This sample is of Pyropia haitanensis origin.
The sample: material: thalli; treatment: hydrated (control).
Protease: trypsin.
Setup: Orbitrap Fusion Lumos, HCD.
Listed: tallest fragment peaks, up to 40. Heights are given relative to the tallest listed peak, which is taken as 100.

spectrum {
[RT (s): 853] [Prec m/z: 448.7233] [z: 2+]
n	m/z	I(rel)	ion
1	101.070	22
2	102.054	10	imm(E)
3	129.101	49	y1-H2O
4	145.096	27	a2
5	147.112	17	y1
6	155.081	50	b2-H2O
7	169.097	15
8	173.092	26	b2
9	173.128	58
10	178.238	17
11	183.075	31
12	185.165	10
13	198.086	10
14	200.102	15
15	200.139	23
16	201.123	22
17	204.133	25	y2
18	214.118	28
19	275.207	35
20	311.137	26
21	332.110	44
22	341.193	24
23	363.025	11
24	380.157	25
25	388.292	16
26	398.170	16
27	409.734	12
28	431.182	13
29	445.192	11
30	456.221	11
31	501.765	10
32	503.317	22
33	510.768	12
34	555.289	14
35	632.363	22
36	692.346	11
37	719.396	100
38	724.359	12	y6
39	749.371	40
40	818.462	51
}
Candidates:
1. TAEDYLGK 90%
Modified residues: none; Molecular formula: C39H61N9O15; Monoisotopic mass: 895.4287 Da; Precursor mass error: +3.7 ppm; Share of listed intensity explained: 22%; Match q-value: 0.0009; Neutral mass: 895.432 Da